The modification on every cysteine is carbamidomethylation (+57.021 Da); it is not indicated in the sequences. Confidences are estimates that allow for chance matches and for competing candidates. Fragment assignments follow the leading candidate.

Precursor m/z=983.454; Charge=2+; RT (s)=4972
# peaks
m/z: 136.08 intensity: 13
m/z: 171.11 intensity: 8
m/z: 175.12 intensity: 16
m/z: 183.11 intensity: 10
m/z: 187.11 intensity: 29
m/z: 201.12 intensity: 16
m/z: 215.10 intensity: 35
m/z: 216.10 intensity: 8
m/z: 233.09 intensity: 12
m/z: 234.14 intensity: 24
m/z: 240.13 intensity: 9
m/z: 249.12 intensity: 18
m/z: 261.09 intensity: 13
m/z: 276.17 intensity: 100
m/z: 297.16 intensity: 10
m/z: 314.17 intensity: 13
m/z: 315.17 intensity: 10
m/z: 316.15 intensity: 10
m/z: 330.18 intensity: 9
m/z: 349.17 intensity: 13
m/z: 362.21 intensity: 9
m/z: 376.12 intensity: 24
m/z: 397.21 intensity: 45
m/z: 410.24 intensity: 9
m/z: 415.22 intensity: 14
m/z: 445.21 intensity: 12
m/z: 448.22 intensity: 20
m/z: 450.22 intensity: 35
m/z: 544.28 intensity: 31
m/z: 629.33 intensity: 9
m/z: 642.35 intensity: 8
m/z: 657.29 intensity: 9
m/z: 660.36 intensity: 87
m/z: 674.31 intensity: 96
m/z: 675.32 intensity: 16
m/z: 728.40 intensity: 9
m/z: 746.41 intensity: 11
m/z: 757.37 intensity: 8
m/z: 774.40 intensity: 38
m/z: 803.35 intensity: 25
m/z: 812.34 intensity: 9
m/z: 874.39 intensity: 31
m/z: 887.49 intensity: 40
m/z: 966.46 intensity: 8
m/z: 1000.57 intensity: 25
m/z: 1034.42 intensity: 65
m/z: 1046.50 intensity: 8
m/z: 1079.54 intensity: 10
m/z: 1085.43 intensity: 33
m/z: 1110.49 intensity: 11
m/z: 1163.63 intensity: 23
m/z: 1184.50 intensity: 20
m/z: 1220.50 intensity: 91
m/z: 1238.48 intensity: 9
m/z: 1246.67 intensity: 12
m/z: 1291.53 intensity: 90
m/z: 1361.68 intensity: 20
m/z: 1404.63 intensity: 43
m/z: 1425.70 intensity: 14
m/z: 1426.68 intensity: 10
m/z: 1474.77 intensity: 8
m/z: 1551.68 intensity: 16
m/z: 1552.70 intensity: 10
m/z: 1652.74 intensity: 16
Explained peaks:
ion	m/z
y1 +R	175.12
y2 +T	276.17
y4 +GD	448.22
y6 +PE	674.31
y7 +E	803.35
y8 +A	874.39
y9 +C	1034.42
y10 +W	1220.50
y11 +A	1291.53
y12 +L	1404.63
y13 +F	1551.68
y14 +T	1652.74
b2 +DV	215.10
b3 +V	314.17
b4 +T	415.22
b7 +FLA	746.41
y6-NH3	657.29
b4-H2O	397.21
b5-H2O	544.28
b7-H2O	728.40
a2	187.11
int. VT-H2O	183.11
int. VT	201.12
int. TF	249.12
int. TFL	362.21
ID: DVVTFLAWCAEPEGDTR
Confidence: 99%
Chemical formula: C86H128N22O29S
Theoretical neutral mass: 1964.8938 Da
Intensity explained: 57%
Cleavages seen: 13 of 16
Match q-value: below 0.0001
Residues whose order the peaks leave open: D1-V2, P12-E13, G14-D15

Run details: Sample organism: Dreissena polymorpha. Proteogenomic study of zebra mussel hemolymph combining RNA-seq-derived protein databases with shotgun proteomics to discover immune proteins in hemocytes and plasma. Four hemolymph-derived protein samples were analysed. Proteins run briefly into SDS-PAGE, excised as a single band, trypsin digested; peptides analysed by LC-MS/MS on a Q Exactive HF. The proteins had been digested by trypsin.